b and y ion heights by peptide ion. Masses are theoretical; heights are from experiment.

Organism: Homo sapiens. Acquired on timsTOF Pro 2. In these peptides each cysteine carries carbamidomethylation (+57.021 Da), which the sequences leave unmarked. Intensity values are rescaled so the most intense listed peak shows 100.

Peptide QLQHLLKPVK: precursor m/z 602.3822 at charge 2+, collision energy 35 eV
343.234 61% [y3]
370.208 65% [b3]
471.329 55% [y4]
507.267 16% [b4]
584.413 60% [y5]
620.352 55% [b5]
697.497 100% [y6]
733.436 55% [b6]
834.556 63% [y7]
861.531 34% [b7]
1057.652 50% [b9]
1075.699 29% [y9]

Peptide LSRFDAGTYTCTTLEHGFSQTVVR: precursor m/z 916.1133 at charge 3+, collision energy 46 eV
345.201 84% [y6²⁺]
580.296 67% [y10²⁺]
619.320 34% [b5]
794.377 67% [b14²⁺]
868.425 68% [y15²⁺]
1064.510 100% [y19²⁺]
1159.585 88% [y10]
1187.542 65% [b21²⁺]
1273.608 64% [y22²⁺]
1587.747 25% [b14]

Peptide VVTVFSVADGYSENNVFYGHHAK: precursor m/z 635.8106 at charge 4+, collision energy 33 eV
218.150 64% [y2]
355.209 77% [y3]
399.260 70% [b4]
492.268 77% [y4]
546.329 52% [b5]
549.289 58% [y5]
593.791 74% [y10²⁺]
633.361 65% [b6]
658.313 68% [y11²⁺]
701.829 81% [y12²⁺]
712.353 95% [y6]
783.360 100% [y13²⁺]
811.871 39% [y14²⁺]
859.421 39% [y7]
869.384 85% [y15²⁺]
904.903 59% [y16²⁺]
954.437 77% [y17²⁺]
975.515 21% [b10]
997.953 58% [y18²⁺]
1071.487 44% [y19²⁺]
1072.532 50% [y9]
1186.575 44% [y10]

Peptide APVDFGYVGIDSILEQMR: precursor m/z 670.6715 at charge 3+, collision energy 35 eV
282.134 4% [y4²⁺]
383.193 39% [b4]
434.218 55% [y3]
563.261 46% [y4]
587.282 24% [b6]
676.345 86% [y5]
750.346 100% [b7]
789.429 18% [y6]
849.414 44% [b8]
876.461 38% [y7]
906.436 18% [b9]
991.488 56% [y8]
1019.520 40% [b10]
1104.572 38% [y9]
1134.547 41% [b11]
1161.593 31% [y10]
1221.579 19% [b12]

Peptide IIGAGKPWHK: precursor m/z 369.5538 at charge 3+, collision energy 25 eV
284.172 47% [y2]
412.232 50% [y7²⁺]
440.743 100% [y8²⁺]
470.251 48% [y3]
497.285 33% [y9²⁺]
567.304 64% [y4]
752.420 59% [y6]
823.457 57% [y7]
880.479 64% [y8]

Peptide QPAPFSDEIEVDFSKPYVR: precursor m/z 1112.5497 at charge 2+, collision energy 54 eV
534.303 77% [y4]
749.430 100% [y6]
896.499 46% [y7]
1011.526 7% [y8]
1110.594 47% [y9]
1114.505 7% [b10]
1239.637 52% [y10]
1481.763 28% [y12]

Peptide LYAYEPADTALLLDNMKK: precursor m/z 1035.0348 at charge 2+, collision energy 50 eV
277.155 52% [b2]
348.192 55% [b3]
511.255 51% [b4]
520.291 92% [y4]
635.318 83% [y5]
640.298 100% [b5]
737.350 49% [b6]
748.402 80% [y6]
808.388 17% [b7]
861.486 61% [y7]
923.415 58% [b8]
974.570 41% [y8]
1045.607 38% [y9]
1095.499 36% [b10]
1146.655 66% [y10]
1208.583 24% [b11]
1261.682 53% [y11]
1321.667 8% [b12]
1332.719 34% [y12]
1429.772 42% [y13]
1549.778 31% [b14]
1558.815 34% [y14]
1663.821 6% [b15]